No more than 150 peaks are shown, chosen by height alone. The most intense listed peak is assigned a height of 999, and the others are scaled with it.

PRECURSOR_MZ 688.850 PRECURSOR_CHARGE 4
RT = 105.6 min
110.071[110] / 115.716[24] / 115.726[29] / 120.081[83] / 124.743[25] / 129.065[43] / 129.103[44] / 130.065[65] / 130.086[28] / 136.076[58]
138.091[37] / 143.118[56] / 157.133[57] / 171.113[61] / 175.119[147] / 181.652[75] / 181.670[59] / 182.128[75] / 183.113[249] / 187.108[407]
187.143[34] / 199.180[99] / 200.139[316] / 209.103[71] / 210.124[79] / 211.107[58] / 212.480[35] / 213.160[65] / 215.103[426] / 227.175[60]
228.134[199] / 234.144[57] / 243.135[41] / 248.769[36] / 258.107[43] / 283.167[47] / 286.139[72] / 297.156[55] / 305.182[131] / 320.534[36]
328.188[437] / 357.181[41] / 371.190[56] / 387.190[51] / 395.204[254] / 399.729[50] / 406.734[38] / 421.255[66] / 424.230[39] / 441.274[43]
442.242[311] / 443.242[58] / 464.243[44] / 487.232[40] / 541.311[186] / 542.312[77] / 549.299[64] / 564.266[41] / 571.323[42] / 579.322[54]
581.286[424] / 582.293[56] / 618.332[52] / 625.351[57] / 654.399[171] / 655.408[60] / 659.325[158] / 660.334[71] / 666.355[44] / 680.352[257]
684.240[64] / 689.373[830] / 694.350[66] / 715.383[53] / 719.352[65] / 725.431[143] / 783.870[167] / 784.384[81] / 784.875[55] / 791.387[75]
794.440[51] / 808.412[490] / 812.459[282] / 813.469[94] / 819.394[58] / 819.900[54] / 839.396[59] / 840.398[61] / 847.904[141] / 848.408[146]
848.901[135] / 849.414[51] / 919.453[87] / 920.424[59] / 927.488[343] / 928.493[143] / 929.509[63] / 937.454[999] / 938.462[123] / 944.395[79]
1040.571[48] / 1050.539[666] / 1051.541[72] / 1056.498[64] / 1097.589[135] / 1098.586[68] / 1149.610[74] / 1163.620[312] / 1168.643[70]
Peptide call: QVLNSVFLHEC[Carbamidomethyl]QEAGLDSAIVHASK [near certain, 99%]
PTMs: carbamidomethylation on C11
Molecular formula: C119H190N34O39S
Calculated monoisotopic mass: 2751.3650 Da
Matched intensity: 34%
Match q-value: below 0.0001
From protein: Methionine synthase (metH, O33259)
Protein positions: 562-586
Species: Mycobacterium tuberculosis
Order not shown by the fragments: Q1-V2, L3-V6, F7-E13, S24-K25
Annotated peaks: 110.071 imm(H), 120.081 imm(F), 129.103 y1-H2O, 130.086 y1-NH3, 200.139 a2, 210.124 b2-H2O, 211.107 b2-NH3, 228.134 b2, 234.144 y2, 258.107 internal EAG, 286.139 internal GLD, 305.182 y3, 371.190 internal EAGL, 387.190 internal LDSA, 406.734 y8 2+, 421.255 internal AIVH, 424.230 y4-H2O, 442.242 y4, 443.242 y4 13C, 464.243 y9 2+, 541.311 y5, 542.312 y5 13C, 549.299 y11 2+, 654.399 y6, 655.408 y6 13C, 719.352 b12-H2O 2+, 725.431 y7, 783.870 b13-H2O 2+, 784.384 y15-H2O 2+, 794.440 y8-H2O, 812.459 y8, 813.469 y8 13C, 819.394 b14-H2O 2+, 819.900 b14-H2O 2+ 13C, 847.904 b15-H2O 2+, 848.408 b15-H2O 2+ 13C, 927.488 y9, 928.493 y9 13C, 1040.571 y10, 1056.498 y19 2+, 1097.589 y11, 1098.586 y11 13C, 1149.610 b10-H2O, 1168.643 y12
Probably co-isolated: DVLLEQVWGYR, charge 2, m/z 689.36; its peaks: 175.119 y1, 215.103 b2, 328.188 b3, 395.204 y3, 581.286 y4, 680.352 y5, 808.412 y6, 937.454 y7, 1050.539 y8, 1163.620 y9

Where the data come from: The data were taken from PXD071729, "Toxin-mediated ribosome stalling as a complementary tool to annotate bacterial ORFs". Species of origin: Mycobacterium tuberculosis H37Rv. Proteins were proteolysed with trypsin. Instrument used: Orbitrap Eclipse.